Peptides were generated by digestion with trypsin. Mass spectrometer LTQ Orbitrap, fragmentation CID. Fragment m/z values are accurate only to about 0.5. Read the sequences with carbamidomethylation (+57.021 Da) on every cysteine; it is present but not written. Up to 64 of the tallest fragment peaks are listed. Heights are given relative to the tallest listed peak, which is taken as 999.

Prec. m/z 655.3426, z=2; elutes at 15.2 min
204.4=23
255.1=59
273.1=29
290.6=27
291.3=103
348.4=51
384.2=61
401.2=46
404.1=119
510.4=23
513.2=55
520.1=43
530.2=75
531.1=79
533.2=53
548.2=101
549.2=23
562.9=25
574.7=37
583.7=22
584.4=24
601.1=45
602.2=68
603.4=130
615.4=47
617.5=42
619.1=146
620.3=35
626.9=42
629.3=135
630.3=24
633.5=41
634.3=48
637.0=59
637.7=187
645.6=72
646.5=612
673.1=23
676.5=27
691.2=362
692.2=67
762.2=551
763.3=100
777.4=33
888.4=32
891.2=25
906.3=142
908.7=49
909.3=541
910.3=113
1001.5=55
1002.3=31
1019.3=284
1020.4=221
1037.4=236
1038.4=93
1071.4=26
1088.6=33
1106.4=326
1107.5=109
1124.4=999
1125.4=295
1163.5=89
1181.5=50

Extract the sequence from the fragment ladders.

Given a precursor m/z of 655.3426 and a charge of 2+, the neutral mass equals 1308.671 Da.

y series, read from the C-terminus, beginning at water plus a proton (19.018):
y 404.1: +385.1 = a stretch of undetermined residues
y 533.2: +129.1 = E
y 634.3: +101.1 = T
y 691.2: +56.9 = G
y 762.2: +71.0 = A
y 909.3: +147.1 = F
y 1037.4: +128.1 = K/Q
y 1124.4: +87.0 = S
Gap from the last y ion to MH+: 185.3 = possibly A + N, or G + K/Q (order not shown)

Here is the b series, read from the N-terminus and starting from a proton (1.007):
b 401.2: +400.2 = a stretch of undetermined residues
b 548.2: +147.0 = F
b 619.1: +70.9 = A
b 906.3: +287.2 = possibly M + R, or T + W (order not shown)
b 1019.3: +113.0 = L/I
b 1106.4: +87.1 = S
b 1163.5: +57.1 = G
From the last b ion up to MH+ less water: 128.2 = K/Q

Sequence with mass gaps: (185.3 Da)S(K/Q)FAGTELSG(K/Q). Mass does not tell L from I, so L stands for either.

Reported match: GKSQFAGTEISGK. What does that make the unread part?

The gap of 185.3 is GK, calculated 185.116.
Total: 1308.667 Da calculated, 1308.671 Da from the precursor.

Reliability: 0.99
Fragment matches: 255.1 b3-H2O, 384.2 b4-NH3, 401.2 b4, 404.1 y4, 520.1 a5, 530.2 b5-H2O, 531.1 b5-NH3, 533.2 y5, 548.2 b5, 549.2 b5 M+1, 601.1 b6-H2O, 602.2 b6-NH3, 619.1 b6, 620.3 b6 M+1, 634.3 y6, 646.5 parent-H2O++, 673.1 y7-H2O, 691.2 y7, 692.2 y7 M+1, 762.2 y8, 763.3 y8 M+1, 888.4 b9-H2O, 906.3 b9, 909.3 y9, 910.3 y9 M+1, 1001.5 b10-H2O, 1019.3 b10, 1037.4 y10, 1038.4 y10 M+1, 1106.4 b11, 1107.5 b11 M+1, 1124.4 y11, 1125.4 y11 M+1, 1163.5 b12